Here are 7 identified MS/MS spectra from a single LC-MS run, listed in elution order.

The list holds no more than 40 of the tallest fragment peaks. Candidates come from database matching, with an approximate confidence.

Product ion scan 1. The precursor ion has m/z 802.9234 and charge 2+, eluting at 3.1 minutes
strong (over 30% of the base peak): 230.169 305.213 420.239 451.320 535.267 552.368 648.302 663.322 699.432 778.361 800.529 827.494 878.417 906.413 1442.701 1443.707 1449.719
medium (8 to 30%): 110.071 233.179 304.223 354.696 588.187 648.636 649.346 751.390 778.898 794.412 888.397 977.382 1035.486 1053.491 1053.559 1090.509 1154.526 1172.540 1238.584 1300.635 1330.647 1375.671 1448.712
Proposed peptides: {"[+304.2071]-DDQDGAFTK[+304.2071]": "99%"}
Calculated monoisotopic mass: 1603.8339 Da
Precursor error: -1.0 ppm
Protein's organism: Homo sapiens
Peak annotations: 451.320 [y_1+]; 552.368 [y_2+]; 699.432 [y_3+]; 827.494 [y_5+]; 420.239 [b_1+]; 535.267 [b_2+]; 663.322 [b_3+]; 778.361 [b_4+]; 906.413 [b_6+]; 1053.491 [b_7+]; 1154.526 [b_8+]; 1053.559 [y_7-NH3+]; 888.397 [b_6-H2O+]; 878.417 [a_6+]; 794.412 [parent-NH3++]; 305.213 [tag ion]

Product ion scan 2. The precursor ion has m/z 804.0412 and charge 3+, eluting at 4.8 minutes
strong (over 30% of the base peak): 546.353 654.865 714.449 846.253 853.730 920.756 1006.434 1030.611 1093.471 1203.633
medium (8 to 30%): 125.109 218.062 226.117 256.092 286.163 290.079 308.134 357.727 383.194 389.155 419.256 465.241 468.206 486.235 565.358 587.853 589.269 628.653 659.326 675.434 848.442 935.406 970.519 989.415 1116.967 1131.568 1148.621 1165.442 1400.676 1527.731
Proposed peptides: {"[+304.2071]-ALGPAGC[+57.0215]EADASAPATC[+57.0215]AEMR": "90%"}
Calculated monoisotopic mass: 2409.1048 Da
Precursor error: -1.2 ppm
Protein's organism: Homo sapiens
Peak annotations: 935.406 [y_8+]; 468.206 [y_8++]; 1006.434 [y_9+]; 1093.471 [y_10+]; 546.353 [b_3+]; 714.449 [b_5+]; 1131.568 [b_9+]; 989.415 [y_9-NH3+]; 226.117 [GPA internal]

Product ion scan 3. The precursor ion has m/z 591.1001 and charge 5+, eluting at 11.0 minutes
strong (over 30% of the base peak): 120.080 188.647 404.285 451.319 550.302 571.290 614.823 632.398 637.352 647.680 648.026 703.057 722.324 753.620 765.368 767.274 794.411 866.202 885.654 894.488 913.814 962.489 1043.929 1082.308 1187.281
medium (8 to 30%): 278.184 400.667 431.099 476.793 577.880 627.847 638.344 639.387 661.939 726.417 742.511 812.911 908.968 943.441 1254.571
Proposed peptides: {"[+304.2071]-VIDFDENTALDDAEEESFRK[+304.2071]": "90%"}
Calculated monoisotopic mass: 2950.4693 Da
Precursor error: -1.8 ppm
Protein's organism: Homo sapiens
Peak annotations: 451.319 [y_1+]; 550.302 [y_6++]; 614.823 [y_7++]; 765.368 [y_10++]; 404.285 [b_1+]; 632.398 [b_3+]; 894.488 [b_5+]; 812.911 [y_11-H2O++]; 120.080 [imm F]

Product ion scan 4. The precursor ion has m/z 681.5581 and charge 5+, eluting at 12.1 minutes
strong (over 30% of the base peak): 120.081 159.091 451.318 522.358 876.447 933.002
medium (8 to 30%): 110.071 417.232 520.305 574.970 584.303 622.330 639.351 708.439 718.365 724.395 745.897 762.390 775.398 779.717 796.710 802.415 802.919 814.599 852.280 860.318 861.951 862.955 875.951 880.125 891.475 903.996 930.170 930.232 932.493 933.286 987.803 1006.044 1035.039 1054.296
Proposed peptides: {"[+304.2071]-SGAFGHLFRPDNFIFGQSGAGNNWAK[+304.2071]": "90%"}
Calculated monoisotopic mass: 3402.7507 Da
Precursor error: +1.0 ppm
Protein's organism: Homo sapiens
Peak annotations: 451.318 [y_1+]; 522.358 [y_2+]; 708.439 [y_3+]; 520.305 [b_3+]; 724.395 [b_5+]; 639.351 [b_9++]; 802.415 [b_12++]; 875.951 [b_13++]; 584.303 [b_13+++]; 932.493 [b_14++]; 1006.044 [b_15++]; 762.390 [y_12-NH3++]; 110.071 [imm H]; 120.081 [imm F]; 159.091 [imm W]; 802.919 [b_12++ M+1]

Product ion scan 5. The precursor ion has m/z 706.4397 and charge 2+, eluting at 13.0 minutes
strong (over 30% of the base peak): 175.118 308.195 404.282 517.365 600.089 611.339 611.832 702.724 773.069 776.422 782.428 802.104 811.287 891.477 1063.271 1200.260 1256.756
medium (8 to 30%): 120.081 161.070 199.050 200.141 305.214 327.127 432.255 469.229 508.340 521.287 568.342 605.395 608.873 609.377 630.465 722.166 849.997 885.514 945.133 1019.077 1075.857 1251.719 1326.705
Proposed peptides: {"[+304.2071]-VLLPPLWNR": "95%"}
Calculated monoisotopic mass: 1410.8672 Da
Precursor error: -1.7 ppm
Protein's organism: Homo sapiens
Peak annotations: 175.118 [y_1+]; 782.428 [y_6+]; 404.282 [b_1+]; 517.365 [b_2+]; 305.214 [tag ion]

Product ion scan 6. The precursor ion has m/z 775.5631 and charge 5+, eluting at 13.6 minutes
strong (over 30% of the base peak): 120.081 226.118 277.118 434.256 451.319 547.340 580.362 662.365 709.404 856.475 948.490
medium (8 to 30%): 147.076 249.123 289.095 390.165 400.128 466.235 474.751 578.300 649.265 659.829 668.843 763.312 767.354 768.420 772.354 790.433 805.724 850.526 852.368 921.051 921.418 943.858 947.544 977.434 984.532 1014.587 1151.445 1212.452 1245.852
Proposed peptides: {"[+304.2071]-ELDQGTPQYMENMEQVFEQC[+57.0215]QQFEEK[+304.2071]": "90%"}
Calculated monoisotopic mass: 3872.7829 Da
Precursor error: -1.0 ppm
Protein's organism: Homo sapiens
Peak annotations: 451.319 [y_1+]; 580.362 [y_2+]; 709.404 [y_3+]; 856.475 [y_4+]; 984.532 [y_5+]; 434.256 [b_1+]; 547.340 [b_2+]; 662.365 [b_3+]; 790.433 [b_4+]; 948.490 [b_6+]; 226.118 [PQ internal]; 249.123 [FE-CO internal]; 277.118 [FE internal]; 289.095 [QC[+57.0215] internal]; 649.265 [PQYME internal]; 763.312 [PQYMEN internal]; 120.081 [imm F]

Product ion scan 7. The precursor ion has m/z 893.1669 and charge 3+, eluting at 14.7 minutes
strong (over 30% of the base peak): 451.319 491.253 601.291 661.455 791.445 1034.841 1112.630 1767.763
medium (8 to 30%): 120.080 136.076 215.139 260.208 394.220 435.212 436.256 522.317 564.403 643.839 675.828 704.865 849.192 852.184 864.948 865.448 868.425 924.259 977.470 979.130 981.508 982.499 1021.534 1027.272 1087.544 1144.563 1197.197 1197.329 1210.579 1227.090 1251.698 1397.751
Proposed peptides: {"[+304.2071]-M[+15.9949]GGSSGALYGLFLTAAAQPLK[+304.2071]": "90%"}
Calculated monoisotopic mass: 2676.4806 Da
Precursor error: -0.6 ppm
Protein's organism: Homo sapiens
Peak annotations: 451.319 [y_1+]; 564.403 [y_2+]; 661.455 [y_3+]; 981.508 [b_8+]; 1144.563 [b_9+]; 120.080 [imm F]; 136.076 [imm Y]

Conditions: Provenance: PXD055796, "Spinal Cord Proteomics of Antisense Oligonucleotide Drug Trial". Origin (species): Homo sapiens. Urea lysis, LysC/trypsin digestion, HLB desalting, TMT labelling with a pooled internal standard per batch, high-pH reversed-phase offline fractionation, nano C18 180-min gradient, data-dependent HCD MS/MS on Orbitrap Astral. Experimental condition: run type: fraction series; material: spinal cord tissue; extract: high-pH reversed-phase peptide fraction; fraction: 49. Proteins were digested with trypsin. Which instrument and fragmentation? Orbitrap Astral and HCD.